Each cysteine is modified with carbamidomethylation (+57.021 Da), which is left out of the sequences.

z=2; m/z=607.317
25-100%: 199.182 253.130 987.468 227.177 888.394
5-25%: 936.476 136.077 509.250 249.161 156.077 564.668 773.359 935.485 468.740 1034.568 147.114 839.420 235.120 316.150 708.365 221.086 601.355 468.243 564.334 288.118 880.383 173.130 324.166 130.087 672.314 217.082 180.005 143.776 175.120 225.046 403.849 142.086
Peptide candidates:
  IIVDTYGGAAPH [high]
Monoisotopic mass: 1212.6139 Da
Share of listed intensity explained: 63%
Bond coverage: 8 of 11
Measured neutral mass: 1212.619 Da
Annotation:
mz,ion
199.182,a2
253.130,y2
987.468,y10
227.177,b2
888.394,y9
136.077,imm(Y)
509.250,y6
156.077,y1
773.359,y8
235.120,y2-H2O
316.150,int(VDT)
324.166,y3
672.314,y7
217.082,int(DT)

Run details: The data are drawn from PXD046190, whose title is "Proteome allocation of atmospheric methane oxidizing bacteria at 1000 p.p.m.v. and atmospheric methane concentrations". The study covers Methylocystis rosea SV97 and Methylocapsa palsarum. The digestion used trypsin. Spectra were acquired by HCD fragmentation; the instrument was Orbitrap Exploris 480.